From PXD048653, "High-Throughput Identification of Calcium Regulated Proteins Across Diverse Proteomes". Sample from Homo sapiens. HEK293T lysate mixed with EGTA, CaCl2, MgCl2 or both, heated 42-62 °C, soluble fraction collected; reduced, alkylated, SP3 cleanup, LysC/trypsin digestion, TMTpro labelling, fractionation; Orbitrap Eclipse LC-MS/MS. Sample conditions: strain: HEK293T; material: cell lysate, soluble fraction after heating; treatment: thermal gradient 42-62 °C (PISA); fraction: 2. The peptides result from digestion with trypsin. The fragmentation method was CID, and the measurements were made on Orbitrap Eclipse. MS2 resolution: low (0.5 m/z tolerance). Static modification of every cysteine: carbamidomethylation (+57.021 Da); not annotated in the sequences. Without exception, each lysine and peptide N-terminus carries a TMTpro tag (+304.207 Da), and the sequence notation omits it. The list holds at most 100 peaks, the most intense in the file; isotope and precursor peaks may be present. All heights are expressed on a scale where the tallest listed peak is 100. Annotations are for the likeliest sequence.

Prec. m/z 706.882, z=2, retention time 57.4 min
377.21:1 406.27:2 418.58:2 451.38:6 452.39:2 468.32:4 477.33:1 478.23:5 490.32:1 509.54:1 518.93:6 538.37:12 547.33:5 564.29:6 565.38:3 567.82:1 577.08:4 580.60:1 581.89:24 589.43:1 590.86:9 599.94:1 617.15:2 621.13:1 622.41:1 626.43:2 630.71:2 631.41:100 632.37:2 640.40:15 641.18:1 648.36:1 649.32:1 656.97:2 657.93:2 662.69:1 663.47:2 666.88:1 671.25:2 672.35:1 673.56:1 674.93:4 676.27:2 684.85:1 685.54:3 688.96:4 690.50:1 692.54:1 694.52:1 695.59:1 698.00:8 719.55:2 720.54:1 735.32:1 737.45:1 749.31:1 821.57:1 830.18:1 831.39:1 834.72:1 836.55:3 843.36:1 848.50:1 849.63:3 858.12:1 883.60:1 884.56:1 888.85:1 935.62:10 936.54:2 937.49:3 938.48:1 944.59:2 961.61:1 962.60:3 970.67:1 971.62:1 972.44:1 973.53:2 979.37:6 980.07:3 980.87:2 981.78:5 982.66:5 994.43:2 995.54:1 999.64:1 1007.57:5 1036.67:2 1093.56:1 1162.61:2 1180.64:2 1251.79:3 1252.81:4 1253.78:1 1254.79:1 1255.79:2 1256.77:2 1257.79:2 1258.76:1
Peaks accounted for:
* 478.23 = y5
* 676.27 = y7
* 1007.57 = y10
* 406.27 = b1
* 836.55 = b5
* 935.62 = b6
* 1036.67 = b7
* 1251.79 = a10
* 698.00 = p-18^2
* 936.54 = b6 M+1
Putative peptide: TAPYVVTGSVD (fairly high)
Modified residues: only the fixed ones; Matched intensity: 11%; From protein: Platelet-activating factor acetylhydrolase IB subunit beta (PAFAH1B1, P43034); Position in protein: 391-401; Organism: Homo sapiens; Neutral mass: 1411.749 Da; Termini: one end was not made by the enzyme; Residues whose order the peaks leave open: A2-Y4, G8-D11